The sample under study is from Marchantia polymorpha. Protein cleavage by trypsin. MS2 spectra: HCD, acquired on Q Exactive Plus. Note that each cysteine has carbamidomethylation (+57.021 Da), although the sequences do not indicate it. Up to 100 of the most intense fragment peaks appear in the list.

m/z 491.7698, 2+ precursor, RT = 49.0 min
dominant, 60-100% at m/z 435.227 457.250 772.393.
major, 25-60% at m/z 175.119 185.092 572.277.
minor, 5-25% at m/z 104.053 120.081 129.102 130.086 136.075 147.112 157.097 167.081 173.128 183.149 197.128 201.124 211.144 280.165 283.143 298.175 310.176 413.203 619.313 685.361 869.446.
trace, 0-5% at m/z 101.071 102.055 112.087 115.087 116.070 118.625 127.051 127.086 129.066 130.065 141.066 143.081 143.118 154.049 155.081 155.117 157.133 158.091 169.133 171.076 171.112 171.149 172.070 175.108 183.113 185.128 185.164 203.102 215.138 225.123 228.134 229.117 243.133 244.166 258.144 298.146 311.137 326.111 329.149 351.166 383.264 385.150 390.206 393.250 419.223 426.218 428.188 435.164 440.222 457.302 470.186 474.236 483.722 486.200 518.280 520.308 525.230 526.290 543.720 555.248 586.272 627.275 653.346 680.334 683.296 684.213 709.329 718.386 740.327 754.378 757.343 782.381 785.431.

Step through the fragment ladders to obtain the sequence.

Neutral mass 981.525 Da (precursor m/z 491.7698, 2+).

Here is the y series, read from the C-terminus and starting from water plus a proton (19.018):
y1 175.119: +156.101 = R
y(n) 457.250: +282.131 = an unassigned stretch
y(n) 572.277: +115.027 = D
y(n) 685.361: +113.084 = L/I
y(n) 772.393: +87.032 = S
y(n) 869.446: +97.053 = P
Step from the last y ion to MH+: 113.09 = L/I

b-ion ladder, read starting at the N-terminus, from a single proton (1.007):
b2 211.144: +210.137 = a gap that could be L/I + P
b3 298.175: +87.031 = S
b5 526.290: +228.115 = a gap that could be D + L/I, or E + V

That gives LPSLD(282.131 Da)R; these steps do not settle the rest. I and L are not distinguished.

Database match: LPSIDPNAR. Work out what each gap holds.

PNA accounts for the 282.131 gap (calc. 282.133).
Peptide mass: 981.524 Da (calculated).

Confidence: 0.99
Fragment ions: immonium R-NH3 = 112.087, internal-PS-CO = 157.097, y1-NH3 = 158.091, internal-PS-H2O = 167.081, internal-SI-CO = 173.128, y1 = 175.119, internal-SI-H2O = 183.113, a2 = 183.149, internal-PS = 185.092, internal-SI = 201.124, b2 = 211.144, internal-ID = 229.117, b3-H2O = 280.165, b3 = 298.175, b4-H2O = 393.250, internal-PSID = 413.203, y8-H2O^2 = 426.218, y8^2 = 435.227, y4-NH3 = 440.222, y4 = 457.250, b5 = 526.290, y5-NH3 = 555.248, y5 = 572.277, y6 = 685.361, y7-H2O = 754.378, y7 = 772.393, y8 = 869.446